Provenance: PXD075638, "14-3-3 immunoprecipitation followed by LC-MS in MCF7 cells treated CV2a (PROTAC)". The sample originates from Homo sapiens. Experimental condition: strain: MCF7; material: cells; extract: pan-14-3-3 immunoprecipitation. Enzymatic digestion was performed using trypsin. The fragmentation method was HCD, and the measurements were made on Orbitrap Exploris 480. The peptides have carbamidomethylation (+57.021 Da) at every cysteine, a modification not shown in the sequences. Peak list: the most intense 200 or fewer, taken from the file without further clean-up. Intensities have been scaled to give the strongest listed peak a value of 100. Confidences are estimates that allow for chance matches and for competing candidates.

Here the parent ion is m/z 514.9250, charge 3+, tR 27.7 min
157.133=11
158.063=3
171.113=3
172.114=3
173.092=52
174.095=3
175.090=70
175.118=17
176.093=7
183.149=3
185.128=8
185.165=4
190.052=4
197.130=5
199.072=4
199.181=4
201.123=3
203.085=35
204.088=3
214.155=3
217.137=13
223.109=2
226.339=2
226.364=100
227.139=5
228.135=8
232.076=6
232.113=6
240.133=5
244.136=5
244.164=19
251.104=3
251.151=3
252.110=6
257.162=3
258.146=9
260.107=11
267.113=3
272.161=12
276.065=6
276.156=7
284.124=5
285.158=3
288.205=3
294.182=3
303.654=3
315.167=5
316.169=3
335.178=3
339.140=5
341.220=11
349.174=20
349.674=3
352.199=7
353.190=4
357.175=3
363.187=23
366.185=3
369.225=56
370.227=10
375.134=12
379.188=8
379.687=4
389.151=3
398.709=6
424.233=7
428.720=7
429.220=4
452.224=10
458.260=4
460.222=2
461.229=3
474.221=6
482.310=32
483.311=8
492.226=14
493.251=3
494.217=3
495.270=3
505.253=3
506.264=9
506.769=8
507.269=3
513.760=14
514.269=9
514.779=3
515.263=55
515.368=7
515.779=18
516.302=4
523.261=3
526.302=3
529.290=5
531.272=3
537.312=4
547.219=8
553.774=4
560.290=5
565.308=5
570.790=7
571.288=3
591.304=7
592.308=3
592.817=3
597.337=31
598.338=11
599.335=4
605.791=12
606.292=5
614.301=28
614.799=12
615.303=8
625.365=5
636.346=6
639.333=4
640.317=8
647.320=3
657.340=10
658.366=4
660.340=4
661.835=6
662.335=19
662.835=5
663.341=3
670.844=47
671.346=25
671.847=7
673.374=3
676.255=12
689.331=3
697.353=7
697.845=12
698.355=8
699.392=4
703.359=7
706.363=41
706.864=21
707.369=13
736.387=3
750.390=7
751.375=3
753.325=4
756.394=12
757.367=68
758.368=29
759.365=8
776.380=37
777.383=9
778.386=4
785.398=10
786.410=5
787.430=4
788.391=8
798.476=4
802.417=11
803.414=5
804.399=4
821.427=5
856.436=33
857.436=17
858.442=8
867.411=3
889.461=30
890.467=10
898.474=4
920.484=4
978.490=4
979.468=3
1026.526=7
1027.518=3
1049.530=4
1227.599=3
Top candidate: MALSNHLNAVESEK
Confidence: very high
Other candidates: none
Calculated monoisotopic mass: 1541.7508 Da; Precursor error: +1.5 ppm; Matched intensity: 37%; Protein match: Kinesin light chain 1 (KLC1, Q07866); Organism: Homo sapiens; Peptide ends: one end was not made by the enzyme
Annotated peaks: 276.156 [y2]; 363.187 [y3]; 492.226 [y4]; 591.304 [y5]; 662.335 [y6]; 776.380 [y7]; 889.461 [y8]; 1026.526 [y9]; 570.790 [y10++]; 1227.599 [y11]; 614.301 [y11++]; 670.844 [y12++]; 706.363 [y13++]; 203.085 [b2]; 258.146 [y2-H2O]; 173.092 [y3-H2O++]; 474.221 [y4-H2O]; 505.253 [y9-NH3++]; 605.791 [y11-NH3++]; 661.835 [y12-H2O++]; 697.353 [y13-H2O++]; 697.845 [y13-NH3++]; 175.090 [a2]; 272.161 [internal ALS]; 285.158 [internal NAV]; 315.167 [internal LSN]; 339.140 [internal SNH]; 452.224 [internal LSNH]; 176.093 [a2 M+1]; 204.088 [b2 M+1]; 571.288 [y10++ M+1]; 592.308 [y5 M+1]; 606.292 [y11-NH3++ M+1]; 614.799 [y11++ M+1]; 615.303 [y11++ M+2]; 663.341 [y6 M+1]; 671.346 [y12++ M+1]; 671.847 [y12++ M+2]; 706.864 [y13++ M+1]; 707.369 [y13++ M+2]; 777.383 [y7 M+1]; 778.386 [y7 M+2]; 890.467 [y8 M+1]